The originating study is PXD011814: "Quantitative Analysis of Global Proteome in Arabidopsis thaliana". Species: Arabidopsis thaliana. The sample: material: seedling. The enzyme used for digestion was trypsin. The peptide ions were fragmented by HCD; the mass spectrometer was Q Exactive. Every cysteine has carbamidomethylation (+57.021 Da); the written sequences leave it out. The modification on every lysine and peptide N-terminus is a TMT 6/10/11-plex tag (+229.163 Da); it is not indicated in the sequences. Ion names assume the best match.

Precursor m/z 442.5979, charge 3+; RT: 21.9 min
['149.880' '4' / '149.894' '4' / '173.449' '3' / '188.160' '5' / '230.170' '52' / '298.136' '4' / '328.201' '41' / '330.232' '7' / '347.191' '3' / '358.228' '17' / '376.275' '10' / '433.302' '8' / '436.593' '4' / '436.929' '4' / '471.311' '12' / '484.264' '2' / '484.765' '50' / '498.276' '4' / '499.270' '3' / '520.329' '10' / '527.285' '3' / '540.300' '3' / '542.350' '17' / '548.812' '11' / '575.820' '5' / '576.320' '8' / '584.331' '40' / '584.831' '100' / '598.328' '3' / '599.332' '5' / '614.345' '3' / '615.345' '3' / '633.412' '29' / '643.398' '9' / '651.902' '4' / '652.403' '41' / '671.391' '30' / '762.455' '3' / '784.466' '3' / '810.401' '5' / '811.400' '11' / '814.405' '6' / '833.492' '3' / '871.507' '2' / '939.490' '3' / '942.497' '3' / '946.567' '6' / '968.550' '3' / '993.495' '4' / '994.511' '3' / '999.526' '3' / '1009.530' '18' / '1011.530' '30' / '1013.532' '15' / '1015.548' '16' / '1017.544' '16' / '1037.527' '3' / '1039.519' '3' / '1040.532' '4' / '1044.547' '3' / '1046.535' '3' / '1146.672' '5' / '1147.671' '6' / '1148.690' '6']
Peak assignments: y1 +K = 376.275; y2 +G = 433.302; y3 +S = 520.329; y4 +L = 633.412; y7 +LAE[Cation:Na] = 968.550; b1 +Q = 358.228; b2 +L = 471.311; b3 +A = 542.350; a1 = 330.232; prec-H2O+++ = 436.593; tag ion = 230.170; prec-H2O+++ iso1 = 436.929
Sequence: QLAELSGK + a sodium ion in place of a proton (+21.982 Da) (site open)
Match confidence: high, 90%
Measured neutral mass: 1324.772 Da